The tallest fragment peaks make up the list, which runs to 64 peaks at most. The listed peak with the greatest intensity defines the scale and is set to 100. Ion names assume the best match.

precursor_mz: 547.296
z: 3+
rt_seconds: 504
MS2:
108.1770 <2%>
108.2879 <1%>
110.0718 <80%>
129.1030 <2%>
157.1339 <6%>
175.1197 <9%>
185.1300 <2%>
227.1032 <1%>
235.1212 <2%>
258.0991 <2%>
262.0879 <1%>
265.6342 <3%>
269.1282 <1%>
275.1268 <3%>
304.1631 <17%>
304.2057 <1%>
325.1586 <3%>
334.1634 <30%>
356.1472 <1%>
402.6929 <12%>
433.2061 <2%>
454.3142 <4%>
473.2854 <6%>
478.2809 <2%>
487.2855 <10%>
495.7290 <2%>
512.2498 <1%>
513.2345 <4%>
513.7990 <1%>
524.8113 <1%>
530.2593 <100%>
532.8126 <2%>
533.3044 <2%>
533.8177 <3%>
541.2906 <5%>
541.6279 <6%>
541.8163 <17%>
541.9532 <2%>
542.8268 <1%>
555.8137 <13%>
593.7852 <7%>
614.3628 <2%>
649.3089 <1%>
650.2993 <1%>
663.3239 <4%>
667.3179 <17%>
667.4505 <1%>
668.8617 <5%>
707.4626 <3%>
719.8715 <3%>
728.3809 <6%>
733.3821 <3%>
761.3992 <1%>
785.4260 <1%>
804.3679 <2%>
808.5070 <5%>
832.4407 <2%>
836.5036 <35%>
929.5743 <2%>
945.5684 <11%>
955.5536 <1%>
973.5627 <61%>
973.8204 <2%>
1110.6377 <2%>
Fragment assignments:
- 175.1197: y1 +R
- 304.1631: y2 +E
- 433.2061: y3 +E
- 530.2593: y4 +P
- 265.6342: y4(2+)
- 667.3179: y5 +H
- 334.1634: y5(2+)
- 402.6929: y6(2+) +H
- 495.7290: y8(2+) +GE
- 593.7852: y10(2+) +PV
- 728.3809: y12(2+) +LR
- 185.1300: b2 +AL
- 454.3142: b4 +LR
- 707.4626: b7 +PVG
- 836.5036: b8 +E
- 973.5627: b9 +H
- 487.2855: b9(2+)
- 555.8137: b10(2+) +H
- 668.8617: b12(2+) +PE
- 733.3821: b13(2+) +E
- 512.2498: y4-H2O
- 513.2345: y4-NH3
- 649.3089: y5-H2O
- 650.2993: y5-NH3
- 325.1586: y5-H2O(2+)
- 663.3239: y11-NH3(2+)
- 719.8715: y12-NH3(2+)
- 955.5536: b9-H2O
- 478.2809: b9-H2O(2+)
- 157.1339: a2
- 808.5070: a8
- 945.5684: a9
- 541.2906: p-H2O(3+)
- 541.6279: p-NH3(3+)
- 227.1032: internal PE
- 235.1212: internal HP
- 275.1268: internal HH
- 356.1472: internal PEE
- 110.0718: Imm-H
Sequences that fit: {"ALLRPVGEHHPEER": 0.99}
Modified residues: none
Calculated monoisotopic mass: 1638.8590 Da
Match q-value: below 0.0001
Observed mass: 1638.866 Da
Order not fixed by the main ion series: A1-L2, L3-R4, P5-V6

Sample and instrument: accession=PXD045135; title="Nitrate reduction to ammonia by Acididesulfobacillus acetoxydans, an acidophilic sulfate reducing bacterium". In terms of species, the sample is from Acididesulfobacillus acetoxydans. Experimental condition: strain: DSM 29876; material: cells; medium: anoxic basal medium with glycerol and yeast extract; time: mid-exponential phase; treatment: nitrate as electron acceptor (20 mM nitrate). The proteins were cleaved with trypsin. Fragmentation: HCD; instrument: Orbitrap Exploris 480.